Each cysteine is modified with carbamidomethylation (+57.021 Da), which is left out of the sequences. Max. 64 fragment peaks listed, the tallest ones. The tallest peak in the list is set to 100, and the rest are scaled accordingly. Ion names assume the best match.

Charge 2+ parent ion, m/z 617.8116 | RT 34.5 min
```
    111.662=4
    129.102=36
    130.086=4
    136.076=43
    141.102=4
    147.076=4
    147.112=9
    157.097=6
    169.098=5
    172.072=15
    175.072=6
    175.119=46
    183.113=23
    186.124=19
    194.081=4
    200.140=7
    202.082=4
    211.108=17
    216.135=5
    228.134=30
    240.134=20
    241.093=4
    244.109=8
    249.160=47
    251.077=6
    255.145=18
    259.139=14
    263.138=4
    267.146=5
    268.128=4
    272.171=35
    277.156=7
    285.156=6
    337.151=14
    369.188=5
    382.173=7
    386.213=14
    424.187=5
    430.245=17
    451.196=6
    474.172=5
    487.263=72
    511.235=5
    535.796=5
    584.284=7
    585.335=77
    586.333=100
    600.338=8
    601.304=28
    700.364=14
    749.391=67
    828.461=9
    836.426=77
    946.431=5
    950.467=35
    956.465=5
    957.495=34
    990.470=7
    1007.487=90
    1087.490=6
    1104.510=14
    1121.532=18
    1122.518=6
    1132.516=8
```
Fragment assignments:
136.08: Y immonium
172.07: int NG
175.12: y1
200.14: a2
202.08: int NS
211.11: b2-NH3
228.13: b2
255.15: y2-NH3
263.14: int YV
267.15: b3-H2O
268.13: b3-NH3
272.17: y2
285.16: b3
369.19: y3-NH3
382.17: b4-NH3
386.21: y3
487.26: y4
586.33: y5
749.39: y6
836.43: y7
946.43: b9-NH3
950.47: y8
990.47: y9-NH3
1007.49: y9
1104.51: y10-NH3
1121.53: y10
Peptide candidates:
* LNGNSYVTNPR, probability 99%
Modifications: none; Monoisotopic mass: 1233.6102 Da; Backbone bonds with an ion: 10 of 10; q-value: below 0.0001; Protein match: Thioredoxin domain-containing protein (LOC101254614, A0A3Q7HI59); Organism: Solanum lycopersicum; Precursor neutral mass: 1233.609 Da; Order not fixed by the main ion series: none

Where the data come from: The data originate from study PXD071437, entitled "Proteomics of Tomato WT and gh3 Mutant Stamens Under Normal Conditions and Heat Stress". Taxonomy: Solanum lycopersicum. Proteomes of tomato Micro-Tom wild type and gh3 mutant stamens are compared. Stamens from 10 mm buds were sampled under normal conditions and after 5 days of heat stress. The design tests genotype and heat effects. Stamens ground, lysed in SDT buffer, FASP tryptic digestion, nano-UPLC coupled to Q Exactive Plus orbitrap mass spectrometer. Sample conditions: strain: Micro-Tom; material: stamens from 10 mm floral buds. Protease: trypsin.